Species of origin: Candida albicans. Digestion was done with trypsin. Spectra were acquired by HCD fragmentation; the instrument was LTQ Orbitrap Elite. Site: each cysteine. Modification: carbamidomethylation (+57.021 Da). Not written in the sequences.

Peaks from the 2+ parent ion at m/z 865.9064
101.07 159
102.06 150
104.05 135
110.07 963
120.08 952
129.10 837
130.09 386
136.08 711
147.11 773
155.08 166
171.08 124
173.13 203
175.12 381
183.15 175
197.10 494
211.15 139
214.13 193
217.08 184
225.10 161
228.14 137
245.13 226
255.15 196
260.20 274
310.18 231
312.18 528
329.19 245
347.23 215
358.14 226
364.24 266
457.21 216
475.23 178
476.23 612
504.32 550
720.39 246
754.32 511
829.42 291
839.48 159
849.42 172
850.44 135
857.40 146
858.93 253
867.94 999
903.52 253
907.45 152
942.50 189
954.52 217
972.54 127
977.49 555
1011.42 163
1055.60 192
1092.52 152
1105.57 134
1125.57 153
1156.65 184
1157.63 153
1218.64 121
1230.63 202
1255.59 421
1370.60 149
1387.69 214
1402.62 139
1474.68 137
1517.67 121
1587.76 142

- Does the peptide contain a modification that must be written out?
  No, none to report.

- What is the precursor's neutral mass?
  1729.798 Da, the result of (m/z minus 1.00728) times 2.

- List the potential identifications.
  1. GRFDYDQEMFLGPR (99%)

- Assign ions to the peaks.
  120.08: F immonium
136.08: Y immonium
476.23: b4+
977.49: y8+
754.32: b6+
197.10: b2-NH3+
1255.59: y10+
175.12: y1+
720.39: y6+
329.19: y3+
255.15: y2-NH3+
214.13: b2+
849.42: y7+
1011.42: b8+
101.07: Q immonium
1092.52: y9+
102.06: E immonium
1370.60: y11+
857.40: parent-NH3++
1402.62: b11+
104.05: M immonium
1517.67: y12+
Likely interfering peptide: TDSEAATLITSTIDHR (2+, m/z 865.94): b2+ 217.08, y2+ 312.18, y7+ 829.42, y8+ 942.50, y9+ 1055.60, y10+ 1156.65